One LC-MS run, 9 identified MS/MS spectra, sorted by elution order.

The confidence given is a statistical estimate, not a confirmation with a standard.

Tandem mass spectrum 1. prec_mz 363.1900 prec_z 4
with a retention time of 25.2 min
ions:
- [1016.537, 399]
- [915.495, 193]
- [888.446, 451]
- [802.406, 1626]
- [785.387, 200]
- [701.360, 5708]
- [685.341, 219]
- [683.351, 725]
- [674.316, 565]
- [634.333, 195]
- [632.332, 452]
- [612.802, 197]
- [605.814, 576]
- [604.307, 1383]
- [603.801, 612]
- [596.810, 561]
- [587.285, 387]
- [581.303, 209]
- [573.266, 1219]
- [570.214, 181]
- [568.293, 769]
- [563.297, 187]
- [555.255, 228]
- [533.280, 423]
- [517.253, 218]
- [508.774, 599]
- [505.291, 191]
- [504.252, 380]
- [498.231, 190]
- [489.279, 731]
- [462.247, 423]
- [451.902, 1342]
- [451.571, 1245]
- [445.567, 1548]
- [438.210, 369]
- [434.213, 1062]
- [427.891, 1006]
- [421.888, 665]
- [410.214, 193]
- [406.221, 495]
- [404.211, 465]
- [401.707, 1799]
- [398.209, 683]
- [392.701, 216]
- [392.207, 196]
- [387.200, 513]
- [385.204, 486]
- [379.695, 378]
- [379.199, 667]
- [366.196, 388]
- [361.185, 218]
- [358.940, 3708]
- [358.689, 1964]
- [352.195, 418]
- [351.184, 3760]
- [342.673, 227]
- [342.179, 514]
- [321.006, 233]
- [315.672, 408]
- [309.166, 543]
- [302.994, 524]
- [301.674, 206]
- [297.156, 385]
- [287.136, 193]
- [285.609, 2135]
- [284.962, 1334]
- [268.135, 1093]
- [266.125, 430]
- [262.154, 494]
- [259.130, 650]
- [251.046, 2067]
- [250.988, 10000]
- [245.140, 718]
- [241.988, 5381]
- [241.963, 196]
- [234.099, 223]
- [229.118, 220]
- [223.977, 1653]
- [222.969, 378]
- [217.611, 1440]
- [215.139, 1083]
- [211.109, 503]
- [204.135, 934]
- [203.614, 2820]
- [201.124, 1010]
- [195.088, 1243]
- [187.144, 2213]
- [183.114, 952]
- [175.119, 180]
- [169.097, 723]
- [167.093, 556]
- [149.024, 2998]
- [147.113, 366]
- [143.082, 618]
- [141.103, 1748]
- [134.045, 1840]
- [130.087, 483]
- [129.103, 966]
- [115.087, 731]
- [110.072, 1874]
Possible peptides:
1) PAAGHTLTPDREGK (99%)
Precursor error: -4.3 ppm | Matched intensity: 52% | Residues whose order the peaks leave open: none
Peak assignments:
y6	701.36
y6²⁺	351.18
parent-NH3⁴⁺	358.94
int. TL-CO	187.14
parent-H2O⁴⁺	358.69
imm H	110.07
y7²⁺	401.71
a2	141.10
y7	802.41
b5²⁺	217.61
y5	604.31
y13³⁺ M+1	451.90
y13³⁺	451.57
int. GH	195.09
b6²⁺	268.14
int. TL	215.14
b5	434.21
y12³⁺	427.89
y1-H2O	129.10
y2	204.14
y10-H2O²⁺	568.29
int. AA-CO	115.09
y4	489.28
y6-H2O	683.35
b2	169.10
b6-H2O²⁺	259.13
int. AA	143.08
y9²⁺	508.77
y11²⁺	605.81
y11-H2O²⁺	596.81
y3²⁺	167.09
y6-H2O²⁺	342.18
a5	406.22
y10³⁺	385.20
y1-NH3	130.09
y11³⁺	404.21
y12-H2O²⁺	632.33
int. AGH	266.13
b7-H2O²⁺	315.67
y9	1016.54
b8-H2O²⁺	366.20
y5-NH3	587.29
b4	297.16
y1	147.11
int. PDREG	555.26
y6-NH3²⁺	342.67
b6-H2O	517.25
y7-H2O²⁺	392.70
y7-NH3	785.39
y8	915.50
int. PDRE	498.23

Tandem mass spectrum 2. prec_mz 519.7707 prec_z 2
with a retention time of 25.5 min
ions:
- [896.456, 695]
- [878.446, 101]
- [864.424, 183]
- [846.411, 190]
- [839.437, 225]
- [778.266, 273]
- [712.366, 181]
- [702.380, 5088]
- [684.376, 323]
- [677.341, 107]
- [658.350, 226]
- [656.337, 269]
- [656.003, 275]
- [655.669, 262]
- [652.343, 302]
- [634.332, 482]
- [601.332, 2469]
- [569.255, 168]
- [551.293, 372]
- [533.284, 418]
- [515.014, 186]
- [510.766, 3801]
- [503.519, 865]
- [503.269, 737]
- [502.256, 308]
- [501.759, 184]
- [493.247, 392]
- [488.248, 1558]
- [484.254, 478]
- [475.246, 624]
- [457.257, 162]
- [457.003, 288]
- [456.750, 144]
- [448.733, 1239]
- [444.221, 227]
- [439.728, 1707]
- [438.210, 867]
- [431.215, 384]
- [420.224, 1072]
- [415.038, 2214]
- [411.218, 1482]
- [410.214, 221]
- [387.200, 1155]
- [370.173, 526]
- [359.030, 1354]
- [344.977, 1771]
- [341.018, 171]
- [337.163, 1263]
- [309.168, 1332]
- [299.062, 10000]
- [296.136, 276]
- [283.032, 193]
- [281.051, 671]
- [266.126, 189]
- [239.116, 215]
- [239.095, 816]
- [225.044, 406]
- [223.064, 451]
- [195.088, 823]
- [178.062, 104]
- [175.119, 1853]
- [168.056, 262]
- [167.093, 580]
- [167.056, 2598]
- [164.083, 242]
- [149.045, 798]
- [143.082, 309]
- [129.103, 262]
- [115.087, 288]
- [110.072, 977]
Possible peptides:
1) AAGHTLTPDR (99%)
Precursor error: +1.4 ppm | Matched intensity: 55% | Residues whose order the peaks leave open: P8-D9
Peak assignments:
y6	702.38
parent-H2O²⁺	510.77
y5	601.33
y1	175.12
y8-H2O²⁺	439.73
y4	488.25
y7-H2O²⁺	411.22
a4	309.17
b4	337.16
y8²⁺	448.73
y3	387.20
y7²⁺	420.22
imm H	110.07
b5	438.21
int. GH	195.09
y8	896.46
y9-H2O²⁺	475.25
int. GH-CO	167.09
y3-NH3	370.17
b7-H2O	634.33
y9²⁺	484.25
b6-H2O	533.28
b6	551.29
y6-H2O	684.38
b2	143.08
b7	652.34
a2	115.09
int. GHT	296.14
y7	839.44
a5	410.21
int. HT	239.12
b9-H2O	846.41
int. AGH	266.13
b9	864.42
y8-H2O	878.45

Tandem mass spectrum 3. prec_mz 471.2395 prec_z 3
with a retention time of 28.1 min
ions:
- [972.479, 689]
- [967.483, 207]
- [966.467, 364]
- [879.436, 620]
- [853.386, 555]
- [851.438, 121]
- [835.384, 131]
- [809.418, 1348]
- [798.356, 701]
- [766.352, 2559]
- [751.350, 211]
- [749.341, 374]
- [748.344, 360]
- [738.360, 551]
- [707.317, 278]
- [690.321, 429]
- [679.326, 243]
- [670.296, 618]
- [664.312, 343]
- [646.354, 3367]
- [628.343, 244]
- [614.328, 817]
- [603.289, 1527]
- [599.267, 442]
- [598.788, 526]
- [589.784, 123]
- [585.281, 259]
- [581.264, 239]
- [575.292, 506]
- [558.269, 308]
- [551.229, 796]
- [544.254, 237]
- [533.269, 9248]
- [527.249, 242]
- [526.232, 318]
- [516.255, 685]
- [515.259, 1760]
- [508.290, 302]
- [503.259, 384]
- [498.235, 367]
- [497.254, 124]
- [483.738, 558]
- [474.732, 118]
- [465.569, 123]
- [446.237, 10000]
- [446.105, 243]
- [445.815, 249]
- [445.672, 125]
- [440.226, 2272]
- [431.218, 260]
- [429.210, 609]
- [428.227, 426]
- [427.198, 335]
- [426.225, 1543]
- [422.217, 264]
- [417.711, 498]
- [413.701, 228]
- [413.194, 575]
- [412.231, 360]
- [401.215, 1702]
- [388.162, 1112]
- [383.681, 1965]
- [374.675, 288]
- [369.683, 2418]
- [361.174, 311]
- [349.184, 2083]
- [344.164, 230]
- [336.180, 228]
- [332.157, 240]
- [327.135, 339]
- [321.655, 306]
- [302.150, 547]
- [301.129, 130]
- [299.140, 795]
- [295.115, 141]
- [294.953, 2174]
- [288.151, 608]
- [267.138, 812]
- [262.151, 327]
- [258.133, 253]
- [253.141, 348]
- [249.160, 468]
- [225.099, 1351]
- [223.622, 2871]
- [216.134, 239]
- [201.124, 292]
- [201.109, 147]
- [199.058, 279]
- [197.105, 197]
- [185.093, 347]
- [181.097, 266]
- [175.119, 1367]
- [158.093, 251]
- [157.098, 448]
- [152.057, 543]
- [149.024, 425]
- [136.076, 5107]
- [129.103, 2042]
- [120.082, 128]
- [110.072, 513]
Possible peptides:
1) SKSHYYISPSSR (99%)
Precursor error: +5.3 ppm | Matched intensity: 72% | Residues whose order the peaks leave open: S1-K2, S3-H4
Peak assignments:
y4	446.24
y5	533.27
imm Y	136.08
y6	646.35
y4²⁺	223.62
b6	766.35
b4	440.23
y3	349.18
b6²⁺	383.68
y5-H2O	515.26
b5	603.29
y1	175.12
int. SH	225.10
y7	809.42
int. SHY	388.16
y5²⁺	267.14
int. SHYY	551.23
int. YY-CO	299.14
y8	972.48
int. KSHY	516.26
b7	879.44
y4-NH3	429.21
b8²⁺	483.74
a6	738.36
b5²⁺	302.15
y10²⁺	598.79
imm H	110.07
a5	575.29
int. SP-CO	157.10
y4-H2O	428.23
b8	966.47
b6-H2O	748.34
a4	412.23
int. SP	185.09
int. YY	327.14
y2	262.15
int. IS	201.12
b6-H2O²⁺	374.68
b4-H2O	422.22
b7-H2O²⁺	431.22
b5-H2O	585.28
y5-H2O²⁺	258.13
y1-NH3	158.09
y6-H2O	628.34
int. YYIS	527.25
y3-NH3	332.16
b2	216.13
int. SH-CO	197.11
int. HY	301.13
y10-H2O²⁺	589.78
a7	851.44
b8-H2O²⁺	474.73

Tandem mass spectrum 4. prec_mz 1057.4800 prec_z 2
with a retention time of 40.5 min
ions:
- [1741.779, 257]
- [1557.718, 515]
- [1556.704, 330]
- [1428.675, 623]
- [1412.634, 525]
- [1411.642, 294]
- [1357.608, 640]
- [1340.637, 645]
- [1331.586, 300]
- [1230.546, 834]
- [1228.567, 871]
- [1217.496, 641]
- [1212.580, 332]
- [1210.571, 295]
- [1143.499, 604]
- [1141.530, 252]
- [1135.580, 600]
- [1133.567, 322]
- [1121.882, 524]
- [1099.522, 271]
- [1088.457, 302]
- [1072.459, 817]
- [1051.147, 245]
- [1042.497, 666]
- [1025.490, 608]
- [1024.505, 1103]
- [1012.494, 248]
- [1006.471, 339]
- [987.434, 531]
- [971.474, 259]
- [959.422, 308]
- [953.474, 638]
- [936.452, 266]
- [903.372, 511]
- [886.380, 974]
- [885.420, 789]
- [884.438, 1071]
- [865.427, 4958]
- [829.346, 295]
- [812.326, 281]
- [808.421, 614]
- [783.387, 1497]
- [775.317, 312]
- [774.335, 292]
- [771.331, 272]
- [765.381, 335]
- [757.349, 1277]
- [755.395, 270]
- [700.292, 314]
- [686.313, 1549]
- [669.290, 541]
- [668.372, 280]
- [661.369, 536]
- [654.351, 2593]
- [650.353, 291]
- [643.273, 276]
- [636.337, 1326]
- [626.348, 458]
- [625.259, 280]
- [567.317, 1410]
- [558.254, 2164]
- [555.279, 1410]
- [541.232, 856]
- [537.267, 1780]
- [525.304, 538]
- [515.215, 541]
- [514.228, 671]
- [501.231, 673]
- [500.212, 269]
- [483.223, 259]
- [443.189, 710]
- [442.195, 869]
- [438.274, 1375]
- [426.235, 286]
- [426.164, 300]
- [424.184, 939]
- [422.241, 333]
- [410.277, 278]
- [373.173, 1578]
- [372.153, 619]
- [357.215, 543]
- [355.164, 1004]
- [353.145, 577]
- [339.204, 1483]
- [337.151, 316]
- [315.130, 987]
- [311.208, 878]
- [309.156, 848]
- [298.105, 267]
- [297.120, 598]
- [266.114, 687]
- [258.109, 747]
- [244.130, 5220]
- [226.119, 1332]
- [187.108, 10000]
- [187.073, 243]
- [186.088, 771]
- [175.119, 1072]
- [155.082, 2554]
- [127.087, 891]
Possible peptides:
1) ESPGALVETSAGEEAQGQEGPA (99%)
Precursor error: +0.3 ppm | Matched intensity: 71% | Residues whose order the peaks leave open: E1-A5, P21-A22
Peak assignments:
y2	187.11
y3	244.13
b7	654.35
int. PG	155.08
y6	558.25
b6-H2O	537.27
y4	373.17
y7	686.31
b8	783.39
int. PGAL	339.20
b6	555.28
int. PGALVE	567.32
int. PGALV	438.27
y3-H2O	226.12
b7-H2O	636.34
y8	757.35
b11-H2O	1024.51
b9	884.44
y4-H2O	355.16
int. GQE	315.13
y9	886.38
b5-H2O	424.18
int. PG-CO	127.09
b13	1228.57
b5	442.20
y6-NH3	541.23
y13	1230.55
y11	1072.46
int. QG	186.09
int. QE	258.11
int. QGQE	443.19
y5	501.23
b11	1042.50
b14	1357.61
b10-H2O	953.47
b15	1428.68
int. GQEG	372.15
y12	1143.50
int. GQE-H2O	297.12
b4-H2O	353.15
y7-NH3	669.29
b16 M+1	1557.72
a7	626.35
b8-H2O	765.38
b16	1556.70
y14	1331.59
b13-H2O	1210.57
b12	1099.52
a8	755.40
y5-H2O	483.22
b10	971.47
b18	1741.78
int. GE	187.07

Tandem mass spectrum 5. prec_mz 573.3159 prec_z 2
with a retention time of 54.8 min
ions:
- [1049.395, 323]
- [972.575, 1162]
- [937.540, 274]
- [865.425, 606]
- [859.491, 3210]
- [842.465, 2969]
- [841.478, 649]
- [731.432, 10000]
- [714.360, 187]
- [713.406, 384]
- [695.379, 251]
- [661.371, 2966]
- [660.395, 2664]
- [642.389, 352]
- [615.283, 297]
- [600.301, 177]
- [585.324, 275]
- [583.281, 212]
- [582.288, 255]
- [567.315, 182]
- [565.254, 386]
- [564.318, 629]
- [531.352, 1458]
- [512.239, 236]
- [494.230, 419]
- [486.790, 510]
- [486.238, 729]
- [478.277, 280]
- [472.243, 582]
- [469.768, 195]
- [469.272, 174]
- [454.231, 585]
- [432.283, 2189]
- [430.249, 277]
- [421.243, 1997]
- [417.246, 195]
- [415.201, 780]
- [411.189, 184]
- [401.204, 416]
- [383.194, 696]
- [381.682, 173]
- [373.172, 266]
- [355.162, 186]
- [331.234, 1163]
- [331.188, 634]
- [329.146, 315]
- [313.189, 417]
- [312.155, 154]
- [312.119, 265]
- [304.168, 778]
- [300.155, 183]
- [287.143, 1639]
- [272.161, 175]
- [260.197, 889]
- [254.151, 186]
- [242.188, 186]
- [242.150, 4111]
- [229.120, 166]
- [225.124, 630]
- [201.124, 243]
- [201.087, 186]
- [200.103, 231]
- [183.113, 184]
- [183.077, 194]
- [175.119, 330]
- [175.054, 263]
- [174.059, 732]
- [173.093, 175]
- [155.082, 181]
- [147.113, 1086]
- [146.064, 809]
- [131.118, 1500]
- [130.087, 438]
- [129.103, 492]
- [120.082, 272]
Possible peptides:
1) (ac)-MLQAEVTALK (99%)
Precursor error: +0.9 ppm | Matched intensity: 74% | Residues whose order the peaks leave open: none
Peak assignments:
y7	731.43
int. LQ	242.15
y8	859.49
y8-NH3	842.47
y6	660.40
y4	432.28
y8-H2O²⁺	421.24
b2	287.14
y5	531.35
y3	331.23
y9	972.58
y1	147.11
y2	260.20
a1	146.06
b3	415.20
b1	174.06
b4	486.24
y8-H2O	841.48
y9²⁺	486.79
y1-H2O	129.10
y1-NH3	130.09
int. LQA	313.19
int. AEVT	401.20
y6-H2O	642.39
int. QAE	329.15
b5	615.28
y9-NH3²⁺	478.28
y8²⁺	430.25
int. VT	201.12
int. QA	200.10
int. AE-H2O	183.08
y2-H2O	242.19
int. VTA-H2O	254.15
int. AE	201.09
int. VT-H2O	183.11
int. AEV	300.16
int. TA-H2O	155.08
int. VTA	272.16
int. TA	173.09
int. EV	229.12

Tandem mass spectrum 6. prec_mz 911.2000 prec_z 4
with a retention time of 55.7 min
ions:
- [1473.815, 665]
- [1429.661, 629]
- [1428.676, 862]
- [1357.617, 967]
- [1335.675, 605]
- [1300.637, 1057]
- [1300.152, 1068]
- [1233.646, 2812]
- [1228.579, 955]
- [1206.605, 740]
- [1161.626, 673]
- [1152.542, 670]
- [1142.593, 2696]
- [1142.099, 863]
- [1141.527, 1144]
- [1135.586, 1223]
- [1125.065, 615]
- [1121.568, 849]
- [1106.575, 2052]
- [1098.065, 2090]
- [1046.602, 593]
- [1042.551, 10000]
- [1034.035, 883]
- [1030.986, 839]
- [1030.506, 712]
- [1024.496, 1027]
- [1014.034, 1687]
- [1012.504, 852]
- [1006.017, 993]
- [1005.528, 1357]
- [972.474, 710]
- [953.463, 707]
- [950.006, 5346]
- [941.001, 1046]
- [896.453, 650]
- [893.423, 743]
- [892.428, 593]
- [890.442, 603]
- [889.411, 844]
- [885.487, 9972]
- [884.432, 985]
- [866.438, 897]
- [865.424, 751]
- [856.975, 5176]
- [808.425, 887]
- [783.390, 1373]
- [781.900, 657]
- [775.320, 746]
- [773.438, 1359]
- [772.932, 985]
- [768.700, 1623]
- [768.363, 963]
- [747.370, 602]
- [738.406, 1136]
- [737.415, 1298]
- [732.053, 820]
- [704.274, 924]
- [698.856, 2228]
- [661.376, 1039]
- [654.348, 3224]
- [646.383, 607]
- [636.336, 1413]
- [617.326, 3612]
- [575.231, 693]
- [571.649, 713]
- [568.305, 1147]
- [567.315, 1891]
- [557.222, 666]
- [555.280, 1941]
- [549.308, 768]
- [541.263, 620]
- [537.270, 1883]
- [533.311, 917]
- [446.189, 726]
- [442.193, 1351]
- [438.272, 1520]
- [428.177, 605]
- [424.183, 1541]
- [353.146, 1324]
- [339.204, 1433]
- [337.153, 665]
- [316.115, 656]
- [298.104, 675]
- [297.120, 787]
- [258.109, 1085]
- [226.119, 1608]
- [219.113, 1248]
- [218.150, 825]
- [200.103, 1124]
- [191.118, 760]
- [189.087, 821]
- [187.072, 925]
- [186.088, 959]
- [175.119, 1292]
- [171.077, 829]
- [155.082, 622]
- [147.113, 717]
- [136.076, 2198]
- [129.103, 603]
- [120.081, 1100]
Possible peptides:
1) ESPGALVETSAGEEAQGQEGPAAAQLDVLRLRSSSM (90%)
Precursor error: +1.9 ppm | Matched intensity: 20% | Residues whose order the peaks leave open: E1-S2, P3-A5, S10-A11, G12-E13, Q16-A23, A24-M36
Peak assignments:
b7	654.35
y34³⁺	1142.59
b6	555.28
b6-H2O	537.27
b5-H2O	424.18
b7-H2O	636.34
b8	783.39
b5	442.19
b4-H2O	353.15
y13²⁺	738.41
y25²⁺	1300.64
b11-H2O	1024.50
y19-H2O²⁺	1006.02
b9	884.43
b14	1357.62
b13	1228.58
b9-H2O	866.44
b15	1428.68
a2	189.09
b10-H2O	953.46

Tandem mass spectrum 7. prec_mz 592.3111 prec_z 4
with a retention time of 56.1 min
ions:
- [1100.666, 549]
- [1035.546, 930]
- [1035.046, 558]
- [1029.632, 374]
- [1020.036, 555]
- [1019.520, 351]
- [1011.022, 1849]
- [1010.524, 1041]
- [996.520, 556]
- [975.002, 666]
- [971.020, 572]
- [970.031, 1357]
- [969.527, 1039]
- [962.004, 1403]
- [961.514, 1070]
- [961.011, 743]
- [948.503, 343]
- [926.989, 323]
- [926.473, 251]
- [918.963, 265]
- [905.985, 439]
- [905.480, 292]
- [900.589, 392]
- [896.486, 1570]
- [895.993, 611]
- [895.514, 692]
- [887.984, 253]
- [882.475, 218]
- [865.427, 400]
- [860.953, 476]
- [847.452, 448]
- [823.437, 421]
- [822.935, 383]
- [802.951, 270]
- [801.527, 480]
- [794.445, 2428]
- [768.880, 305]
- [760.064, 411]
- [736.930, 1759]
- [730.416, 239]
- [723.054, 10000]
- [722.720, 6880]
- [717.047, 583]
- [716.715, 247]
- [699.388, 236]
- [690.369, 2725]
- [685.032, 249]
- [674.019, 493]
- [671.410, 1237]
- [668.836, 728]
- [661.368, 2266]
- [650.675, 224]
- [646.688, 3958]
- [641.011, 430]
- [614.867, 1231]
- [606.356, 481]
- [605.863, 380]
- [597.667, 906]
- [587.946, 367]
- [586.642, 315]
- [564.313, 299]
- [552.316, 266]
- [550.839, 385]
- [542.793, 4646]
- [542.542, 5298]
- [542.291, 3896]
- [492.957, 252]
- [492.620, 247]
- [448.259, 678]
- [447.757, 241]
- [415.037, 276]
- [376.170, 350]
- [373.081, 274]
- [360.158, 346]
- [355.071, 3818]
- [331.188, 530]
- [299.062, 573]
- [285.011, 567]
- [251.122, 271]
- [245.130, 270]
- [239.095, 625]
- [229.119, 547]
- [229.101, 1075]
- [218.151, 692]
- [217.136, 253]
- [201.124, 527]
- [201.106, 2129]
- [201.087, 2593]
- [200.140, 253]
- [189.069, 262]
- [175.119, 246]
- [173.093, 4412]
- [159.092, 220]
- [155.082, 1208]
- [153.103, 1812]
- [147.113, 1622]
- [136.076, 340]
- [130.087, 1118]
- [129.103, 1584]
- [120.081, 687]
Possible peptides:
1) AEPMFWEIMRLRKEMSLAK (99%)
Precursor error: +1.9 ppm | Matched intensity: 58% | Residues whose order the peaks leave open: A1-E2, I8-L17
Peak assignments:
y17³⁺ M+1	723.05
y17³⁺	722.72
y17⁴⁺ M+1	542.54
y17⁴⁺ M+2	542.79
a2	173.09
y15³⁺	646.69
y17⁴⁺	542.29
y16³⁺	690.37
b2	201.09
y13-NH3²⁺	794.45
y1	147.11
y1-H2O	129.10
y15²⁺ M+1	970.03
y1-NH3	130.09
y15-NH3²⁺ M+1	961.51
y15²⁺	969.53
y16²⁺ M+1	1035.55
y14³⁺	597.67
y15-NH3²⁺	961.01
y2	218.15
imm F	120.08
y14²⁺	895.99
y16²⁺	1035.05
y2-NH3	201.12
int. PMF	376.17
y13²⁺	802.95
y2-H2O	200.14
y12³⁺ M+1	492.96
y12³⁺	492.62
imm W	159.09

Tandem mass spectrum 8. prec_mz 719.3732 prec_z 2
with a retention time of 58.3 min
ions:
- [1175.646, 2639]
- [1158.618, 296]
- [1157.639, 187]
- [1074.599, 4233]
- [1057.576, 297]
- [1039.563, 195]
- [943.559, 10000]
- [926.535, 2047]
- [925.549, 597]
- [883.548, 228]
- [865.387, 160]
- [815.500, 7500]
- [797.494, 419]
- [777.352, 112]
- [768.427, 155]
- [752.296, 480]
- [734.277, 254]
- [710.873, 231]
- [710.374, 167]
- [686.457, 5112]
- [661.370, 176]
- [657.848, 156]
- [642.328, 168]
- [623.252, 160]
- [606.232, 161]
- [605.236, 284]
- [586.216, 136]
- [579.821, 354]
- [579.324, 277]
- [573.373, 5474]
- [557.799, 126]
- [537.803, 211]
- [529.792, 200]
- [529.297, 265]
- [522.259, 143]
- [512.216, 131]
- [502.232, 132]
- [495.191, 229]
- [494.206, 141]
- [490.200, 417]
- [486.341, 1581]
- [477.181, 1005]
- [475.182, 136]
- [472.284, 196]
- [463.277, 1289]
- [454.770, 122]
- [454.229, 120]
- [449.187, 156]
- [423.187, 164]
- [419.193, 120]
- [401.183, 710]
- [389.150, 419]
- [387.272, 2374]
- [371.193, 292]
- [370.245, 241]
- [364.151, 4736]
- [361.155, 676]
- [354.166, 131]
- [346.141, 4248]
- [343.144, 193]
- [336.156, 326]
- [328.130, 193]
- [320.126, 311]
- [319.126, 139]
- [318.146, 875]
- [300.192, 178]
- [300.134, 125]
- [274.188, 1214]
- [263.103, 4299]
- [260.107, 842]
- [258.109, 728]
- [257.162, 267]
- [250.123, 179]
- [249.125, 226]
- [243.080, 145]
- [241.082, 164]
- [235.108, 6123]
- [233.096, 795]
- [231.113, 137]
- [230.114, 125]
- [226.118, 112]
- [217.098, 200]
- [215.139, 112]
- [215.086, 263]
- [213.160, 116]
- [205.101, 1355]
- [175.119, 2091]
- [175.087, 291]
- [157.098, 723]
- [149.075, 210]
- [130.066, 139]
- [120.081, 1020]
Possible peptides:
1) DFTMQELSVLVR (99%)
Precursor error: -1.0 ppm | Matched intensity: 91% | Residues whose order the peaks leave open: D1-F2
Peak assignments:
y8	943.56
y7	815.50
a2	235.11
y5	573.37
y6	686.46
b3	364.15
b2	263.10
b3-H2O	346.14
y9	1074.60
y10	1175.65
y3	387.27
y1	175.12
y8-NH3	926.54
y4	486.34
int. TM-CO	205.10
y8-H2O²⁺	463.28
y2	274.19
imm F	120.08
b4-H2O	477.18
int. MQ	260.11
int. TM	233.10
int. QE	258.11
int. TMQ	361.16
y8-H2O	925.55
b6	752.30
y7-H2O	797.49
int. MQE	389.15
int. TMQE	490.20
y10-H2O²⁺ M+1	579.82
a3	336.16
y9-NH3	1057.58
y10-NH3	1158.62
int. QEL	371.19
b5-H2O	605.24
y10-H2O²⁺	579.32
y2-NH3	257.16
int. TM-H2O	215.09
b6-H2O	734.28
y3-NH3	370.25
parent-H2O²⁺ M+1	710.87
b4	495.19
int. FT	249.13
y9²⁺	537.80
y8²⁺	472.28
int. TMQ-H2O	343.14
y10-H2O	1157.64
int. LSV	300.19
parent-H2O²⁺	710.37
b5	623.25
int. FT-H2O	231.11
int. MQEL	502.23
int. QE-CO	230.11
int. VL	213.16

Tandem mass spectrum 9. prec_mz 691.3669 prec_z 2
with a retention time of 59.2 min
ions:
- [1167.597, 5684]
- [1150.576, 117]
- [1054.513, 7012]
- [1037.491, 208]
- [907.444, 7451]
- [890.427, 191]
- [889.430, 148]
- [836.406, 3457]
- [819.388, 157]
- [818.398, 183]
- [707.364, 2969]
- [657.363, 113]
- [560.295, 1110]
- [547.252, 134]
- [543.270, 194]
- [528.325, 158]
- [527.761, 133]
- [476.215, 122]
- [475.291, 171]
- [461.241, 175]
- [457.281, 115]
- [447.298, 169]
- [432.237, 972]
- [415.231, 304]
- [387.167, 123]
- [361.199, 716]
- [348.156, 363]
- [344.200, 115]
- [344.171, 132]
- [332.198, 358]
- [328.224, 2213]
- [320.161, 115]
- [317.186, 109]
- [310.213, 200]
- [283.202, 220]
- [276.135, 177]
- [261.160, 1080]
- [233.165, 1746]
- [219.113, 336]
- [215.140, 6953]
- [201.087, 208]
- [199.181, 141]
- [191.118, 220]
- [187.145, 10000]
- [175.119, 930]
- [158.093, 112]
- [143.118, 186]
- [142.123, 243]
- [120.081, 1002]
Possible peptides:
1) TILFAEFQAWR (99%)
Precursor error: +0.2 ppm | Matched intensity: 97% | Residues whose order the peaks leave open: T1-I2
Peak assignments:
a2	187.15
y7	907.44
y8	1054.51
b2	215.14
y9	1167.60
y6	836.41
y5	707.36
b3	328.22
int. LF-CO	233.17
y4	560.30
int. LF	261.16
imm F	120.08
y3	432.24
y1	175.12
y2	361.20
int. FAE	348.16
int. LFA	332.20
int. FA	219.11
int. FA-CO	191.12
y8-NH3	1037.49
int. AE	201.09
b3-H2O	310.21
y4-NH3	543.27
y6-H2O	818.40
int. FQ	276.14
int. LFAE	461.24
b4	475.29
a4	447.30
y6-NH3	819.39
y7-H2O	889.43
y8²⁺	527.76
y2-NH3	344.17
int. AEFQ	476.22
y9-NH3	1150.58
b4-H2O	457.28
b6-H2O	657.36
y1-NH3	158.09

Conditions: Sample organism: Homo sapiens. Tandem mass spectra were obtained by HCD.